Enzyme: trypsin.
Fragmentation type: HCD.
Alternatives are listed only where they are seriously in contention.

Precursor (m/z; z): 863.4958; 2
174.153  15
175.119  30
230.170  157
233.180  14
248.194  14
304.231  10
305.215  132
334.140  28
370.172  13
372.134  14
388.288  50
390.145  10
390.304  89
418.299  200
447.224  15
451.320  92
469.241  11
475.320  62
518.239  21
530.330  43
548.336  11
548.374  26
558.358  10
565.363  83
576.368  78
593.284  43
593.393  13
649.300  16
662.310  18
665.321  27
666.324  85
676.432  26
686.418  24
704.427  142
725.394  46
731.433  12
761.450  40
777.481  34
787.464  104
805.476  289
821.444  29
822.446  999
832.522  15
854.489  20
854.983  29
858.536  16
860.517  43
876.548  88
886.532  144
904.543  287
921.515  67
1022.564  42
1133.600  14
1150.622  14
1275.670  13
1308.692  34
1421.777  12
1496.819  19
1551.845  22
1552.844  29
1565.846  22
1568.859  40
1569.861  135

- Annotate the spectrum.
  - 822.45: y4
- 805.48: b5
- 904.54: b6
- 418.30: b1
- 886.53: b6-H2O
- 704.43: b4
- 305.22: tag ion
- 787.46: b5-H2O
- 451.32: y1
- 390.30: a1
- 876.55: a6
- 565.36: y2
- 576.37: b3
- 921.52: y5
- 475.32: b2
- 725.39: y3
- 1022.56: y6
- 1308.69: y9
- 777.48: a5
- 854.98: parent-NH3++
- 676.43: a4
- 548.37: a3
- 686.42: b4-H2O
- 854.49: parent-H2O++
- 372.13: int(PC[+57.0215]N)
- 1150.62: y7
- 1133.60: y7-NH3
- 1275.67: b9
- 548.34: y2-NH3
- 558.36: b3-H2O

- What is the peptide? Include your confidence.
  [+304.2071]-LGTQTVPC[+57.0215]NK[+304.2071]
Estimated probability: 0.99